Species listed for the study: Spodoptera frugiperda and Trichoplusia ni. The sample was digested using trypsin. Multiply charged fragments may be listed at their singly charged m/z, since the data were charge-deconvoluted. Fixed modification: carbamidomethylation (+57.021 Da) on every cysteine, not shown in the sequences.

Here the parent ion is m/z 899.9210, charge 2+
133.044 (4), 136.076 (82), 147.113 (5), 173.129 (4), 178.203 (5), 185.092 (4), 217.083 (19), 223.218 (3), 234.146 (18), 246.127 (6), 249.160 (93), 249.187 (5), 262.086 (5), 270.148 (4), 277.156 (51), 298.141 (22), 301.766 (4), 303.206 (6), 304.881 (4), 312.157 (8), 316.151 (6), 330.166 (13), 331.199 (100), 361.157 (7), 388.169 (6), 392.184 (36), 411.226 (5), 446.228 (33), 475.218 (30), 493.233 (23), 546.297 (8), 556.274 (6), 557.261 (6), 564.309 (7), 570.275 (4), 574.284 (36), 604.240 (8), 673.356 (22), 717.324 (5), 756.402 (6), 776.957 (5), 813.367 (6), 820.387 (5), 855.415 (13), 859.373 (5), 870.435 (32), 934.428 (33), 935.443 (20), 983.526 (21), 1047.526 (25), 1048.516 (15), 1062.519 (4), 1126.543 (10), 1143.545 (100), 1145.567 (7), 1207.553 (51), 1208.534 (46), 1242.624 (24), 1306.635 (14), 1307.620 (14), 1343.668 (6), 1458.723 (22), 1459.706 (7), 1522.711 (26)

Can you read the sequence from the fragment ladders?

Precursor m/z 899.9210 at 2+ works out to 1797.827 Da neutral mass.

The y series is read from the C-terminus and starts from water plus a proton (19.018):
y1 147.113: +128.095 = K
y2 234.146: +87.033 = S
y3 331.199: +97.053 = P
y4 446.228: +115.029 = D
y5 574.284: +128.056 = Q
y6 673.356: +99.072 = V
y7 820.387: +147.031 = M(+15.99)
y8 934.428: +114.041 = N
y9 1047.526: +113.098 = L/I
y10 1207.553: +160.027 = C(+57.02)
y? 1522.711: +315.158 = a stretch that the mass alone does not identify
From: last y ion; to: whole peptide (MH+); difference: 276.12 = a gap, perhaps E + F

b series, reading in from the N-terminus, initial value a proton (1.007):
b2 277.156: +276.149 = a gap, perhaps L/I + Y
b3 392.184: +115.028 = D
b4 493.233: +101.049 = T

Across the two ladders, b 493.233 to the complement of y 1207.553: 99.06 = V

Putting the steps together: {276.149}DTVCLNM(+15.99)VQDPSK. This is not a full sequence. L = Leu or Ile.

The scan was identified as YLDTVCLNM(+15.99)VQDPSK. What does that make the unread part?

276.149 = YL (calculated 276.147)
The peptide's calculated mass is 1797.828 Da.

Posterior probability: 99%
Fragment matches:
* 331.199 = y_3
* 1143.545 = y_10-CH4SO
* 249.160 = a_2
* 136.076 = imm. Y
* 277.156 = b_2
* 1207.553 = y_10
* 1208.534 = b_10-NH3
* 392.184 = b_3
* 574.284 = y_5
* 446.228 = y_4
* 934.428 = y_8
* 870.435 = y_8-CH4SO
* 475.218 = b_4-H2O
* 1522.711 = y_13
* 1047.526 = y_9
* 1242.624 = y_11-CH4SO
* 493.233 = b_4
* 673.356 = y_6
* 298.141 = internal-DTV-H2O
* 983.526 = y_9-CH4SO
* 217.083 = internal-DT
* 234.146 = y_2
* 330.166 = internal-LDT
* 312.157 = internal-LDT-H2O
* 361.157 = internal-TVC
* 316.151 = internal-DTV
* 556.274 = y_5-H2O
* 1343.668 = y_12-CH4SO
* 557.261 = y_5-NH3
* 388.169 = internal-CLN
* 820.387 = y_7
* 262.086 = internal-NM(+15.99)
* 147.113 = y_1
* 185.092 = internal-PS
* 133.044 = imm. C(cam)